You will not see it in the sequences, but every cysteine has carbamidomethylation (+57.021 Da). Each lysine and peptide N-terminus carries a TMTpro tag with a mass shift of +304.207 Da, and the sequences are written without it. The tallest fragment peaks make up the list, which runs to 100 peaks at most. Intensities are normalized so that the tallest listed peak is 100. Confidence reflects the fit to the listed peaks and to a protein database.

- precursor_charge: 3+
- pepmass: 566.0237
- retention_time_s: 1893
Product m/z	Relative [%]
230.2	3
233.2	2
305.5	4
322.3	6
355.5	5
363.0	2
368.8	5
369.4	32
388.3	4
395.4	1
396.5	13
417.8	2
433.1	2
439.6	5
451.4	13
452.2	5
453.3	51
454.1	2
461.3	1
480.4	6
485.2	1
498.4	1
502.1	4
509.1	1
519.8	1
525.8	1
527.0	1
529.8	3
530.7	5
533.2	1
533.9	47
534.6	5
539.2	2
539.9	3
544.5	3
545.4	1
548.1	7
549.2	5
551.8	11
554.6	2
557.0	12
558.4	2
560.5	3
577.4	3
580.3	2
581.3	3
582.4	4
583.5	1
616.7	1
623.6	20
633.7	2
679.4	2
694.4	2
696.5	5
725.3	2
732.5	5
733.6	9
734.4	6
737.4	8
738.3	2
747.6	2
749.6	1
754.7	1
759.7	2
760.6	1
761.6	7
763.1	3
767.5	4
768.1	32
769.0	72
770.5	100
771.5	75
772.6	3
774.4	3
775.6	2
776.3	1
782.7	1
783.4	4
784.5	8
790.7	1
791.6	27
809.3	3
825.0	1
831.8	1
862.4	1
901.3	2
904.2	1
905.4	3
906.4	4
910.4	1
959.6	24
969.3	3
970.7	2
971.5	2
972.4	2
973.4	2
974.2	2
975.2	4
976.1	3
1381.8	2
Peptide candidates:
  KPAPGADK: secure
Elemental formula: C58[13C]21H133N13[15N]6O20
Theoretical neutral mass: 1695.0501 Da
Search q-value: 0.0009
Precursor neutral mass: 1695.049 Da
Ions assigned: b1²⁺ 369.4; y5²⁺ 396.5; y1 451.4; y1 isotope 452.2; b3²⁺ 453.3; y7²⁺ 480.4; b4²⁺ 502.1; b6-H2O²⁺ 557.0; b7²⁺ 623.6; y4 694.4; b1 737.4; b1 isotope 738.3; y5 791.6; y7 959.6

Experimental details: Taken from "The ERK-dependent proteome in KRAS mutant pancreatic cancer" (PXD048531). The sample is from Homo sapiens. Experimental condition: material: cultured cells; health: pancreatic ductal adenocarcinoma (KRAS mutant); extract: total peptides (global proteome); multiplexed conditions: SCH772984 1 uM vs vehicle (DMSO), 1 h and 24 h; fraction: 15. The peptides result from digestion with trypsin. The mass spectrometer used was Orbitrap Fusion Lumos, with CID as the fragmentation method. Fragments were measured at unit resolution, so match them within 0.5 m/z.